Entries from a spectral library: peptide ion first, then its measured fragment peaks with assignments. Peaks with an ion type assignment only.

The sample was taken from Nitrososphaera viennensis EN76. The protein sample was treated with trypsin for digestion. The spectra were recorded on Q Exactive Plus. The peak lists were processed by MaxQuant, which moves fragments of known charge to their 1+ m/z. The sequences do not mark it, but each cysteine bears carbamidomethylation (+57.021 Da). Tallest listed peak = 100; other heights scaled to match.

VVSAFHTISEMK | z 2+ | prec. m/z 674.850
[104.0529,8.27] imm(M);[110.0715,15.84] imm(H);[129.1023,40.94] y1-H2O;[130.0865,5.65] y1-NH3;[147.1131,31.76] y1
[171.1487,100.00] a2;[199.1438,46.68] b2;[278.1528,38.50] y2;[494.2273,9.78] y4;[708.3593,10.86] y6
[845.4221,14.43] y7;[992.4816,8.26] y8;[1150.5610,54.88] y10;[1348.6904,14.31] precursor
Certainty: firm

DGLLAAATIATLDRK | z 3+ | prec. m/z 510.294
[115.0870,4.64] internal-AA-CO;[143.0816,7.48] internal-AA;[145.0609,6.67] a2;[147.1125,4.44] y1;[157.1328,7.37] internal-LA-CO
[173.0561,5.57] b2;[185.1286,30.10] internal-LA;[214.1177,21.46] internal-AAA;[256.1661,10.04] internal-LAA;[258.1451,29.20] a3
[286.1404,49.19] b3;[303.2130,11.71] y2;[315.1656,11.08] internal-AAAT;[494.7917,4.66] y9++;[622.3675,7.16] y12++
[632.3724,37.04] y5;[703.4107,100.00] y6;[816.4921,44.63] y7;[917.5424,36.74] y8;[988.5742,8.78] y9
[1059.6149,5.98] y10
Certainty: firm

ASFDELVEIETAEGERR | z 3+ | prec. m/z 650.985
[159.0770,17.64] b2;[175.1194,14.25] y1;[185.1645,3.76] internal-LV-CO;[207.1131,27.61] internal-SF-CO;[213.1602,1.68] internal-LV
[215.1392,10.48] internal-EL-CO;[217.0980,2.06] internal-SF-H2O;[229.1177,1.63] internal-VE;[235.1077,15.75] internal-SF;[243.1339,4.56] internal-EL
[245.0763,3.68] internal-DE;[263.1025,17.86] internal-FD;[288.1348,7.59] b3-H2O;[331.2204,11.39] y2;[342.2029,1.59] internal-ELV
[350.1351,8.98] internal-SFD;[358.1603,9.00] internal-DEL;[392.1441,13.40] internal-FDE;[409.7106,3.18] y7++;[471.2451,2.43] internal-ELVE
[474.2310,1.65] y8++;[479.1791,1.86] internal-SFDE;[517.2800,1.57] y4;[629.3057,1.63] y5-NH3;[801.3904,1.99] y7-NH3
[930.4331,3.36] y8-NH3;[1060.5363,10.07] y9;[1172.5673,3.56] y10-NH3;[1189.5837,27.66] y10;[1288.6500,62.06] y11
[1401.7324,62.99] y12;[1512.7690,7.65] y13-H2O;[1530.7808,48.32] y13;[1645.8020,100.00] y14;[1792.8701,53.76] y15
Certainty: firm

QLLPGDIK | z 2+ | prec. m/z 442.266
[70.0659,19.12] imm(P);[84.0449,2.35] imm(Q-NH3);[84.0814,1.36] imm(K-NH3);[86.0970,100.00] imm(L/I);[101.0713,4.24] a1
[101.1083,1.32] imm(K);[129.1023,19.06] y1-H2O;[130.0862,7.65] y1-NH3;[147.1126,24.68] y1;[214.1554,17.65] a2
[224.1389,22.09] b2-H2O;[242.1496,12.42] b2;[260.1967,42.07] y2;[265.1524,11.58] y5++;[270.1078,20.40] internal-PGD
[337.2225,12.61] b3-H2O;[338.2064,1.84] b3-NH3;[355.2330,4.40] b3;[383.1914,17.00] internal-LPGD;[432.2452,6.83] y4
[433.2600,4.15] precursor-H2O++;[529.2966,46.34] y5;[606.3213,9.38] b6-H2O;[642.3793,8.93] y6
Certainty: firm

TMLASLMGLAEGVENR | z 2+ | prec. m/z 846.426
[157.0972,16.66] internal-GV;[173.1278,1.60] internal-SL-CO;[175.1189,7.40] y1;[185.1284,2.14] internal-LA;[201.1238,1.20] internal-SL
[205.1004,30.30] a2;[233.0953,57.76] b2;[245.1313,1.45] internal-ML;[254.1495,7.34] internal-LAS-H2O;[272.1603,6.80] internal-LAS
[289.1610,15.80] y2;[316.1691,2.36] internal-MLA;[328.1685,1.36] b3-H2O;[346.1792,30.49] b3;[399.2077,1.28] b4-H2O
[403.1996,1.39] internal-MLAS;[417.2168,7.84] b4;[418.2046,11.05] y3;[486.2379,8.31] b5-H2O;[504.2491,2.84] b5
[517.2692,1.33] y4;[574.2934,30.66] y5;[599.3235,11.04] b6-H2O;[617.3347,2.99] b6;[703.3363,21.48] y6
[774.3732,40.58] y7;[787.3838,2.09] b8-H2O;[887.4532,16.44] y8;[944.4794,100.00] y9;[1075.5192,74.22] y10
[1188.6053,30.57] y11;[1275.6405,34.96] y12;[1346.6747,32.40] y13;[1459.7566,10.66] y14
Certainty: firm

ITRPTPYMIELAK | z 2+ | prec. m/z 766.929
[129.1023,30.27] y1-H2O;[130.0864,15.53] y1-NH3;[147.1129,40.55] y1;[157.1337,1.36] internal-LA-CO;[185.1288,1.42] internal-LA
[187.1446,1.88] a2;[200.1390,6.50] y2-H2O;[218.1501,33.15] y2;[243.1337,6.87] internal-IE;[331.2341,18.24] y3
[371.2401,9.58] b3;[442.2612,2.22] y4-H2O;[460.2753,7.35] y4;[480.7511,6.51] b8++;[569.3414,2.10] b5
[601.8193,4.90] b10++;[658.3519,2.28] b11++;[801.4645,1.26] a7;[829.4575,13.99] b7;[960.4959,32.40] b8
[1073.5823,6.59] b9;[1162.6041,5.01] y10;[1202.6285,60.94] b10;[1315.6940,11.28] b11;[1532.8491,100.00] precursor
Certainty: firm